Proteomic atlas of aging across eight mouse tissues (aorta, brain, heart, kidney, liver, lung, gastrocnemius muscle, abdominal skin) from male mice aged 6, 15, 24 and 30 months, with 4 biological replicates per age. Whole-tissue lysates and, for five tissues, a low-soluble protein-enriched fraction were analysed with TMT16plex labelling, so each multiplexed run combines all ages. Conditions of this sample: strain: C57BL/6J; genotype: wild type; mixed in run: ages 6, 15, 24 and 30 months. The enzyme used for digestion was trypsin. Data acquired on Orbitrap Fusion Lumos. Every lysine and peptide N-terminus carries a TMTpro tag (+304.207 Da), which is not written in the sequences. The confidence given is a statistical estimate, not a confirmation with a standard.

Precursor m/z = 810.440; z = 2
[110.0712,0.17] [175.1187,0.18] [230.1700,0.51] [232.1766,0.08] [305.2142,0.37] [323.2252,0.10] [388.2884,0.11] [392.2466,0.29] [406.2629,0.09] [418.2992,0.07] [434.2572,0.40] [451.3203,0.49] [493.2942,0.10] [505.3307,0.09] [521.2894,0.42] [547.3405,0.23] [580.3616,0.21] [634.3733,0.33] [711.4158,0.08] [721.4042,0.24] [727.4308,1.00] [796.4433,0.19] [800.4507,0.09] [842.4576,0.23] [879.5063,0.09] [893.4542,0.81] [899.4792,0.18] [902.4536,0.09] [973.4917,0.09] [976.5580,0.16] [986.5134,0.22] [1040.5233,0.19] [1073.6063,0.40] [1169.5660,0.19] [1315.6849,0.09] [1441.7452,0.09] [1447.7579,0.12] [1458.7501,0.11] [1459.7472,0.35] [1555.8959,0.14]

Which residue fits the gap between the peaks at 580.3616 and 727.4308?
The spacing of 147.0692 matches phenylalanine (F), whose residue mass is 147.0684.

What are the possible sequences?
SELSGN(+0.98)FEK [99%]

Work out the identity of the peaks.
305.2142: tag ion, 392.2466: b1, 451.3203: y1, 493.2942: a2, 521.2894: b2, 580.3616: y2, 634.3733: b3, 721.4042: b4, 727.4308: y3, 842.4576: y4, 893.4542: b6, 899.4792: y5, 986.5134: y6, 1040.5233: b7, 1169.5660: b8

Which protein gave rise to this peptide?
Annexin A11 (Anxa11, P97384), residues 254 to 262.

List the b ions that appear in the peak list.
b1, b2, b3, b4, b6, b7 and b8.